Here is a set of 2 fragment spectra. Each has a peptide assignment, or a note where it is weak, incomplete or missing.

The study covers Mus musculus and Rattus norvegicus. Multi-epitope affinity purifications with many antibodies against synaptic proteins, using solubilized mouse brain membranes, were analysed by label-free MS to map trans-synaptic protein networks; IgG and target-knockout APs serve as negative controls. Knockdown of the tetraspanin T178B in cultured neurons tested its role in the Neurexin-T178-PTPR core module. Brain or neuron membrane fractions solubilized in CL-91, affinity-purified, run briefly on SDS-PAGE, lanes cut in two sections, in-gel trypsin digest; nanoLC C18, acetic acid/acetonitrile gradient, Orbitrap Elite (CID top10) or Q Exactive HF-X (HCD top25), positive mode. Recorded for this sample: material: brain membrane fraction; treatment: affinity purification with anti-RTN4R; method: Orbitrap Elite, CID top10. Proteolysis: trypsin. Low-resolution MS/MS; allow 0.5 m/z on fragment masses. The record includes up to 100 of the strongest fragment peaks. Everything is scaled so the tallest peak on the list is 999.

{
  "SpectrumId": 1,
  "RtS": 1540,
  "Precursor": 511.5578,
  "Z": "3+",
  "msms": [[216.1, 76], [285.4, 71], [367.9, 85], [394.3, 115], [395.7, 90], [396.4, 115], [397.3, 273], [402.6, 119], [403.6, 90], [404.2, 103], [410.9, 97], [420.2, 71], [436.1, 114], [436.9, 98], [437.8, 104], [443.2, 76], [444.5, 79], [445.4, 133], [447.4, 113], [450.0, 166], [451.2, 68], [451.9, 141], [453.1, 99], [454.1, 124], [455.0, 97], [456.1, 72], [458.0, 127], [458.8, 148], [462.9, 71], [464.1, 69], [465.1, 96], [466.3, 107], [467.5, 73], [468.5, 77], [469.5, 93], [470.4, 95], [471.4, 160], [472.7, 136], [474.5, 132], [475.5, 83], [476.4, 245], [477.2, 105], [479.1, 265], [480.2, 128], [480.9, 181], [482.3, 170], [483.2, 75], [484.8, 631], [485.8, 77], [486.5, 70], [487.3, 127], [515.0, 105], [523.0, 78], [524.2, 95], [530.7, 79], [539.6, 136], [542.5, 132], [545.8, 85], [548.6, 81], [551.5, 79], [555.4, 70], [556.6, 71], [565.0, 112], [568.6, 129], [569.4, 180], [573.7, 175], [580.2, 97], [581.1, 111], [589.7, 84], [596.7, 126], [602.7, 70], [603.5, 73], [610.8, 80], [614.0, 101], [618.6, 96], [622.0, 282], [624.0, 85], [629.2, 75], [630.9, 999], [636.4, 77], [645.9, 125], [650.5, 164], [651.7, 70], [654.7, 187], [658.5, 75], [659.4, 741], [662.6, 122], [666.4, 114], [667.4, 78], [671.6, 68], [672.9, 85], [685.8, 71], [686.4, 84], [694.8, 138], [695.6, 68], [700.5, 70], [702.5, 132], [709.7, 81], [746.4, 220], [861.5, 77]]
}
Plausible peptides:
1. [Carbamidomethyl]-SQNREDSFDYSK | moderate
Identified fragments: 394.3 = b6 2+, 397.3 = y3, 437.8 = b7 2+, 630.9 = y10 2+, 650.5 = b10 2+, 659.4 = y5, 746.4 = y6, 861.5 = y7

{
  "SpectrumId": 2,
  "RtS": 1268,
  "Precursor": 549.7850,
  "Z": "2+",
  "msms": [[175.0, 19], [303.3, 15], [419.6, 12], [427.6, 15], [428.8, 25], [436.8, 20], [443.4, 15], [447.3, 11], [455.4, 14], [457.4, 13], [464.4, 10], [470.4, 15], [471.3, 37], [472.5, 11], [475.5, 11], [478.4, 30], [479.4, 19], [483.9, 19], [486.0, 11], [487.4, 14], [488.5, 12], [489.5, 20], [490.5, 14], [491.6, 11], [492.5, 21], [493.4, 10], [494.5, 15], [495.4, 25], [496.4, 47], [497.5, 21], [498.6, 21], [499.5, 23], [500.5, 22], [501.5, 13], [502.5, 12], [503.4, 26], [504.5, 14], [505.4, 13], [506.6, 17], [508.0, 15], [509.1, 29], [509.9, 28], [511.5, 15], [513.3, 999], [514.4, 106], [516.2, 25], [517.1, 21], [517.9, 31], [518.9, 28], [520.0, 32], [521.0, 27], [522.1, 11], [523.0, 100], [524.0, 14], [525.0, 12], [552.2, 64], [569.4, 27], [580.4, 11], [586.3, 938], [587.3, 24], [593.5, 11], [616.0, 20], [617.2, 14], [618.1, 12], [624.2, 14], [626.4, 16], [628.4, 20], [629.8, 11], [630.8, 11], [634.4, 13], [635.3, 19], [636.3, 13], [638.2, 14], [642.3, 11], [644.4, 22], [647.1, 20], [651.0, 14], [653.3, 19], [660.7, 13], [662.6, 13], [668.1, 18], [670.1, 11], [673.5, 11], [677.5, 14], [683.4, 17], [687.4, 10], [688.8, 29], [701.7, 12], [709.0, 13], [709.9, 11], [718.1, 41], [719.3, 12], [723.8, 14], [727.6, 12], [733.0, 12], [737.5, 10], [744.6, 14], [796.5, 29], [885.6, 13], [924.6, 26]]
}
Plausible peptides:
1. [Carbamidomethyl]-RQEDPLQR | weak
2. RQE[Carbamidomethyl]DPLQR | very weak
Positional isomers that this scan does not fully resolve.
Identified fragments for the leading candidate: 471.3 = b3, 472.5 = b3 13C, 496.4 = y4-NH3, 497.5 = y4-NH3 13C, 513.3 = y4, 514.4 = y4 13C, 569.4 = b4-NH3, 586.3 = b4, 587.3 = b4 13C, 628.4 = y5, 796.5 = b6, 924.6 = b7